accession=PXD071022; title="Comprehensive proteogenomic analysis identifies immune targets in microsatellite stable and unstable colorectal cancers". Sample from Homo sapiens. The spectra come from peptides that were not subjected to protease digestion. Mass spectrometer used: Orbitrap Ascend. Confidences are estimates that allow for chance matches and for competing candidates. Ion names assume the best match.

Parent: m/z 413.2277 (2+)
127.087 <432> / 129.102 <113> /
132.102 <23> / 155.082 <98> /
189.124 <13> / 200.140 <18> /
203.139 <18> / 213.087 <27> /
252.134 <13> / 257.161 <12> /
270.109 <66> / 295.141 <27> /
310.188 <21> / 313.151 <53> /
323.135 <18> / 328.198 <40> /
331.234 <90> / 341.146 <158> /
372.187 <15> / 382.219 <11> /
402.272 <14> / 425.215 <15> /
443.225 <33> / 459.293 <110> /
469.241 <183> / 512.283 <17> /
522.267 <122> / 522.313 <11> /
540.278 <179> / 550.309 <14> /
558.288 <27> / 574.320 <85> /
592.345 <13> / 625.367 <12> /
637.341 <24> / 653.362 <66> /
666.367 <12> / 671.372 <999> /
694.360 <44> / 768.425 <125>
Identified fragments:
127.087: a2
132.102: y1
155.082: b2
200.140: AK internal
203.139: y2
213.087: PD internal
252.134: b3
257.161: GAK internal
270.109: PDG internal
328.198: GAKA internal
331.234: y3
341.146: PDGA internal
372.187: DGAK internal
402.272: y4
459.293: y5
469.241: PDGAK internal
540.278: PDGAKA internal
574.320: y6
653.362: y7-H2O
671.372: y7
768.425: y8
Best candidate: GPPDGAKAL
Match probability: 0.99
Also possible: none in contention
Chemical formula: C36H60N10O12
Calculated monoisotopic mass: 824.4392 Da
Precursor error: +2.0 ppm
Cleavages seen: 8 of 8
From protein: Transcription factor Sp6 (SP6, Q3SY56)
Species: Homo sapiens
Neutral mass: 824.441 Da